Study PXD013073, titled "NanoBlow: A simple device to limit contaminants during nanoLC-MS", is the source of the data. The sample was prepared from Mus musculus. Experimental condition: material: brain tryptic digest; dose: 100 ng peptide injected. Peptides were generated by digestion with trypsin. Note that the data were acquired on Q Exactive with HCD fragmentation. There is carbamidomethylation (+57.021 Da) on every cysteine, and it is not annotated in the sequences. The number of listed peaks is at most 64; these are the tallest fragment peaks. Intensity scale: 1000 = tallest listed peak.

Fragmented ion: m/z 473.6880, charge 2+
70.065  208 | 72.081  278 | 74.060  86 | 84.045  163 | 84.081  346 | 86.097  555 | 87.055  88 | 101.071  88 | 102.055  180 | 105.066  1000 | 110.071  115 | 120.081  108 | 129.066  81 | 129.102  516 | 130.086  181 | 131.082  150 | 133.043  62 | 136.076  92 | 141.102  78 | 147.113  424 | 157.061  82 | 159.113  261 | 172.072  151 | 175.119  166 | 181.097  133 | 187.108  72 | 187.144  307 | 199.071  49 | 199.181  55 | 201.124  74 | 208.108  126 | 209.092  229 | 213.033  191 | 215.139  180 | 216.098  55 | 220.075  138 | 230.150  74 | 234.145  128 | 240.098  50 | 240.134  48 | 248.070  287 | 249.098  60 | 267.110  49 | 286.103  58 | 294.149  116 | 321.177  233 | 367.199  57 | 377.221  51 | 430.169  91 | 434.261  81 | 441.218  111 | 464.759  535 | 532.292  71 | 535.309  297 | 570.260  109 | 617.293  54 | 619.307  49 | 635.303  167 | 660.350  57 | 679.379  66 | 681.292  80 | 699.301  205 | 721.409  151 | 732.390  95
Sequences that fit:
- SCEEFM(ox)K (confident)
Modifications: oxidation on M6
Elemental formula: C38H59N9O15S2
Calculated monoisotopic mass: 945.3572 Da
Matched intensity: 32%
Bond coverage: 6 of 6
Order taken from the database: none
Peaks accounted for: y_1 at 147.113; y_2 at 294.149; y_3 at 441.218; y_4 at 570.260; y_5 at 699.301; y_6^2 at 430.169; b_2 at 248.070; y_1-18 at 129.102; y_1-17 at 130.086; y_2-64 at 230.150; y_3-64 at 377.221; y_5-64 at 635.303; y_5-18 at 681.292; a_2 at 220.075; Imm-E-18 at 84.045; Imm-K-17 at 84.081; Imm-E at 102.055; Imm-F at 120.081; Imm-C(cam) at 133.043
Likely interfering peptide: QPSVTISSK (2+), giving y_2 at 234.145; y_3 at 321.177; y_4 at 434.261; y_5 at 535.309; y_7 at 721.409